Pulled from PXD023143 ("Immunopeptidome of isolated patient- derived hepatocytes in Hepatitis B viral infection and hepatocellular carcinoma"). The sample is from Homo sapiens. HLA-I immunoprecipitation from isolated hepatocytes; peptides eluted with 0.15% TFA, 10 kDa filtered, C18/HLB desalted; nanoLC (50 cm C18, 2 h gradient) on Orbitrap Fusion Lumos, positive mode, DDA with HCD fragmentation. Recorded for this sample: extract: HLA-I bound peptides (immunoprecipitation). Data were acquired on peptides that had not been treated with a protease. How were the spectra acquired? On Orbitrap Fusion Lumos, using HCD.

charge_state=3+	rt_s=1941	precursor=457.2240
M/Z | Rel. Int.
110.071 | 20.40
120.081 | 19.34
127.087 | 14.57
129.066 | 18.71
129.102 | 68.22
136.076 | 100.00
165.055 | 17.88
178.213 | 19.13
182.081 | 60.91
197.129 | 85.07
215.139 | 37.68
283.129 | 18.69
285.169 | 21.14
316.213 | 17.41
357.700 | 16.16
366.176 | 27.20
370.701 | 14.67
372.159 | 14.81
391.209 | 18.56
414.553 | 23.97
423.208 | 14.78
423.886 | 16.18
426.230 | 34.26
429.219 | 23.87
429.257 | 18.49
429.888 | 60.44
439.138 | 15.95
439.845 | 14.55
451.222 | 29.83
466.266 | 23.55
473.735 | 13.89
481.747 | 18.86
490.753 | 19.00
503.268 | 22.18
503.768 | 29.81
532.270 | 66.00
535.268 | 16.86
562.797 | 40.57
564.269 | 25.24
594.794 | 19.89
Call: EIM(+15.99)EHRFKTY, 99%
Modifications: oxidation on M3 | Precursor error: +0.4 ppm | Explained intensity: 46% | Backbone bonds with an ion: 6 of 9 | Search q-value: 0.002 | Source protein: Structural maintenance of chromosomes protein 6 (SMC6, Q96SB8) | Species: Homo sapiens | Neutral mass: 1368.650 Da | Order not fixed by the main ion series: E1-I2, R6-K8
Fragment annotation: {"imm. H": 110.07, "imm. F": 120.08, "imm. Y": 136.08, "y_1": 182.08, "a_2": 215.14, "y_2": 283.13, "y_5++": 357.70, "b_3-H2O": 372.16, "int(EHR)": 423.21, "y_6++": 426.23, "precursor-H2O+++": 451.22, "y_7-H2O++": 481.75, "y_7++": 490.75, "y_8-CH4SO++": 532.27, "b_8-H2O++": 535.27, "y_8++": 564.27, "b_9++": 594.79}